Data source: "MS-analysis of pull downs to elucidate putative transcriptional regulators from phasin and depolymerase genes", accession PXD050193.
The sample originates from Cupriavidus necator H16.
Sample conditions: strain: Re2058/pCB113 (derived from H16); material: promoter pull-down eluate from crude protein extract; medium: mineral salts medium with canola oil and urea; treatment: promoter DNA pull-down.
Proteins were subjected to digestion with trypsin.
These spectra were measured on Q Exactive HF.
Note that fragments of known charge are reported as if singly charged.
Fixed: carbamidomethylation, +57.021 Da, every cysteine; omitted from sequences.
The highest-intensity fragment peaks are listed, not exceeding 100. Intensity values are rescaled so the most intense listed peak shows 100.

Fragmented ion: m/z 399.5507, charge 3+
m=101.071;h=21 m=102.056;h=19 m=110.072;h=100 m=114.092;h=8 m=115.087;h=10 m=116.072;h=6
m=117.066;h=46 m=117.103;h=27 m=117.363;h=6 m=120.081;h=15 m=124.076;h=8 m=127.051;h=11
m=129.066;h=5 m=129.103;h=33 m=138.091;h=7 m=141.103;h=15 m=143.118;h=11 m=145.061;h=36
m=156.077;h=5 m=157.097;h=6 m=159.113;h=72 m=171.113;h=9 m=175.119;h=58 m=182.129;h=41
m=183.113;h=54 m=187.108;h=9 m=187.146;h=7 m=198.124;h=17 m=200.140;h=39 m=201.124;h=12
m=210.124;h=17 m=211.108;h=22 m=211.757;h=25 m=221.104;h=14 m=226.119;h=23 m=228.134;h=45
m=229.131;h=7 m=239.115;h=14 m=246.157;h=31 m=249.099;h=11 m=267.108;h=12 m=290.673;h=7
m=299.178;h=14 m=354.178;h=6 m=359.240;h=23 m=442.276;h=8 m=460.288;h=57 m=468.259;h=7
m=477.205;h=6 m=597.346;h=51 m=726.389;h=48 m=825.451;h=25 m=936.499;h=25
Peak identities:
- imm(Q), 101.071
- imm(E), 102.056
- imm(H), 110.072
- a2, 117.066
- b2-18, 127.051
- b2, 145.061
- int(SV-28), 159.113
- y1, 175.119
- int(SV), 187.108
- int(VQ-28), 200.140
- int(HT-18), 221.104
- b3-18, 226.119
- int(VQ), 228.134
- y2-17, 229.131
- int(HT), 239.115
- y2, 246.157
- int(EH-18), 249.099
- int(EH), 267.108
- y5(2+), 299.178
- b4-18, 354.178
- y3, 359.240
- y4-18, 442.276
- y4, 460.288
- y8-18(2+), 468.259
- y5, 597.346
- y6, 726.389
- y7, 825.451
- y8-17, 936.499
ID: GSVQVEHTLAR, very high, 99%
PTMs: none
Elemental formula: C50H85N17O17
Calculated mass: 1195.6309 Da
Explained intensity: 69%
Bond coverage: 8 of 10
Source protein: Isocitrate lyase (iclB, Q0K9J7)
Protein positions: 37-47
Taxon: Cupriavidus necator